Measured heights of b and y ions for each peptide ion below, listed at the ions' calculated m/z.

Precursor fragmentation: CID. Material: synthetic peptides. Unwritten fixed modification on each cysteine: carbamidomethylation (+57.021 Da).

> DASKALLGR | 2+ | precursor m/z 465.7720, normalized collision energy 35
756.425=20 [b8] 744.473=110 [y7] 699.404=50 [b7] 657.441=140 [y6] 586.320=70 [b6] 529.346=1000 [y5] 473.235=70 [b5] 458.309=410 [y4]
408.259=720 [y8 2+] 402.198=70 [b4] 372.740=510 [y7 2+] 345.224=210 [y3] 329.224=190 [y6 2+] 274.103=40 [b3] 232.140=110 [y2] 187.071=70 [b2]
175.119=50 [y1]

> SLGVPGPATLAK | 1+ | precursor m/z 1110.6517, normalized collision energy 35
964.546=40 [b11] 910.536=100 [y10] 893.509=50 [b10] 853.514=30 [y9] 780.425=20 [b9] 754.446=1000 [y8] 679.377=10 [b8] 657.393=20 [y7]
608.340=80 [b7] 600.372=70 [y6] 454.266=10 [b5] 432.282=20 [y4]

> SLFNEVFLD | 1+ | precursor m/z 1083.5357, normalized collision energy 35
950.498=1000 [b8] 883.420=60 [y7] 837.414=360 [b7] 736.351=20 [y6] 690.346=240 [b6] 622.308=20 [y5] 591.277=70 [b5] 462.235=20 [b4]

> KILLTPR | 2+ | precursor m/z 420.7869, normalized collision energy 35
712.472=620 [y6] 666.455=20 [b6] 599.388=1000 [y5] 569.402=20 [b5] 486.303=240 [y4] 468.354=60 [b4] 373.219=140 [y3] 356.739=20 [y6 2+]
355.270=40 [b3] 300.197=20 [y5 2+] 272.172=40 [y2] 242.186=90 [b2] 175.119=40 [y1]

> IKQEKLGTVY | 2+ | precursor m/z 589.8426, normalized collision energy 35
1065.594=10 [y9] 997.604=80 [b9] 937.499=970 [y8] 898.536=120 [b8] 809.440=330 [y7] 797.488=70 [b7] 740.466=150 [b6] 680.398=160 [y6]
627.382=130 [b5] 552.303=60 [y5] 533.301=640 [y9 2+] 499.287=1000 [b4] 469.253=20 [y8 2+] 449.771=40 [b8 2+] 439.219=10 [y4] 382.197=10 [y3]
370.245=170 [b3] 281.150=70 [y2] 242.186=300 [b2] 182.081=40 [y1]

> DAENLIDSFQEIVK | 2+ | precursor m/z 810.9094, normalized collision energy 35
1474.706=210 [b13] 1375.638=130 [b12] 1305.705=60 [y11] 1262.554=40 [b11] 1191.662=70 [y10] 1133.511=90 [b10] 1078.578=720 [y9] 1005.452=90 [b9]
965.494=1000 [y8] 858.384=60 [b8] 850.467=250 [y7] 771.352=230 [b7] 763.435=240 [y6] 753.396=120 [y13 2+] 717.877=80 [y12 2+] 656.325=470 [b6]
653.356=60 [y11 2+] 616.366=160 [y5] 596.335=20 [y10 2+] 543.241=540 [b5] 539.793=30 [y9 2+] 488.308=140 [y4] 483.251=10 [y8 2+] 430.157=100 [b4]
425.737=20 [y7 2+] 359.265=70 [y3] 316.114=30 [b3] 246.181=40 [y2]

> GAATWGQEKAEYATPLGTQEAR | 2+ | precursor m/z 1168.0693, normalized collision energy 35
1848.909=100 [y17] 1832.881=20 [b18] 1791.887=30 [y16] 1731.834=20 [b17] 1674.812=50 [b16] 1663.829=140 [y15] 1534.786=240 [y14] 1464.675=310 [b14]
1406.691=440 [y13] 1363.628=180 [b13] 1335.654=310 [y12] 1292.591=150 [b12] 1206.611=410 [y11] 1139.559=10 [y21 2+] 1129.527=240 [b11] 1104.040=120 [y20 2+]
1081.013=20 [b21 2+] 1068.521=160 [y19 2+] 1045.495=20 [b20 2+] 1043.548=330 [y10] 1017.998=160 [y18 2+] 1000.485=160 [b10] 972.511=440 [y9] 929.448=50 [b9]
924.958=60 [y17 2+] 896.447=10 [y16 2+] 871.463=1000 [y8] 801.353=60 [b8] 774.410=30 [y7] 672.310=20 [b7] 661.326=100 [y6] 604.305=20 [y5]
503.257=30 [y4] 487.230=10 [b5]

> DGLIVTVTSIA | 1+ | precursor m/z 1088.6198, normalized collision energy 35
999.572=1000 [b10] 886.488=364 [b9] 799.456=727 [b8] 698.408=455 [b7]